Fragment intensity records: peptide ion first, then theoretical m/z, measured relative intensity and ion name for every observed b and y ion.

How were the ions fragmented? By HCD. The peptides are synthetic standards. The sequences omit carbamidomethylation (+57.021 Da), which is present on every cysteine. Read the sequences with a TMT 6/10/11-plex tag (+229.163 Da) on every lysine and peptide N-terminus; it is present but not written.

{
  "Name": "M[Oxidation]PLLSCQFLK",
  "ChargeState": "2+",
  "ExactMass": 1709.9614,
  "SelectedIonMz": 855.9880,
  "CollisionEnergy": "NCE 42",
  "data": [[376.276,100,"y(1)"],[377.206,37,"b(1)"],[474.258,2,"b(2)"],[489.360,42,"y(2)"],[587.342,5,"b(3)"],[636.428,56,"y(3)"],[667.889,1,"y(9)²⁺"],[700.427,3,"b(4)"],[764.487,12,"y(4)"],[924.517,14,"y(5)"],[947.489,1,"b(6)"],[1011.549,32,"y(6)"],[1075.548,1,"b(7)"],[1124.634,9,"y(7)"],[1237.718,2,"y(8)"],[1334.770,13,"y(9)"]]
}

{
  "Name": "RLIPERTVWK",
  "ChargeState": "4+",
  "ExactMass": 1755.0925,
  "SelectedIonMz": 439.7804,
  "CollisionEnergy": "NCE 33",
  "data": [[193.639,19,"b(1)²⁺"],[250.181,10,"b(2)²⁺"],[281.681,3,"y(2)²⁺"],[306.723,10,"b(3)²⁺"],[331.215,1,"y(3)²⁺"],[332.217,13,"b(6)³⁺"],[355.250,1,"b(4)²⁺"],[365.899,5,"b(7)³⁺"],[376.276,45,"y(1)"],[382.227,10,"y(7)³⁺"],[386.271,3,"b(1)"],[398.922,3,"b(8)³⁺"],[419.771,15,"b(5)²⁺"],[459.790,10,"y(5)²⁺"],[460.949,2,"b(9)³⁺"],[497.822,1,"b(6)²⁺"],[499.355,2,"b(2)"],[524.311,6,"y(6)²⁺"],[548.345,2,"b(7)²⁺"],[562.355,50,"y(2)"],[572.837,100,"y(7)²⁺"],[597.880,2,"b(8)²⁺"],[612.439,2,"b(3)"],[629.379,10,"y(8)²⁺"],[661.423,6,"y(3)"],[685.922,7,"y(9)²⁺"],[690.919,3,"b(9)²⁺"],[762.471,5,"y(4)"]]
}

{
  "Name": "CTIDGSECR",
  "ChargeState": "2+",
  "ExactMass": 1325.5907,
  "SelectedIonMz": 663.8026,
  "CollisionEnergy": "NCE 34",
  "data": [[175.119,100,"y(1)"],[335.150,81,"y(2)"],[608.246,33,"y(5)"],[719.360,55,"b(4)"],[776.381,30,"b(5)"],[863.413,43,"b(6)"],[937.404,35,"y(8)"],[992.456,72,"b(7)"],[1152.486,31,"b(8)"]]
}

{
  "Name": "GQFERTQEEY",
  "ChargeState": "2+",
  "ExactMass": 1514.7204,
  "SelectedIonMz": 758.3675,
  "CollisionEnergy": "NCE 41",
  "data": [[182.081,33,"y(1)"],[287.192,33,"b(1)"],[415.250,91,"b(2)"],[424.235,21,"b(5)²⁺"],[474.759,3,"b(6)²⁺"],[538.788,11,"b(7)²⁺"],[562.319,92,"b(3)"],[603.309,19,"b(8)²⁺"],[667.831,14,"b(9)²⁺"],[691.361,100,"b(4)"],[825.374,33,"y(6)"],[948.510,12,"b(6)"],[954.416,7,"y(7)"],[1101.485,11,"y(8)"],[1229.543,5,"y(9)"]]
}

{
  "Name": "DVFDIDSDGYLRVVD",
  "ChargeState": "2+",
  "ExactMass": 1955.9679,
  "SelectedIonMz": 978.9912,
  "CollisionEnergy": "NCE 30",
  "data": [[345.197,42,"b(1)"],[444.266,25,"b(2)"],[591.334,17,"b(3)"],[706.361,67,"b(4)"],[813.404,33,"b(12)²⁺"],[819.445,17,"b(5)"],[821.452,100,"y(7)"],[862.938,17,"b(13)²⁺"],[912.472,50,"b(14)²⁺"],[934.472,67,"b(6)"],[1023.511,50,"y(9)"],[1136.531,42,"b(8)"],[1138.537,8,"y(10)"],[1193.552,8,"b(9)"],[1251.622,33,"y(11)"],[1366.649,8,"y(12)"]]
}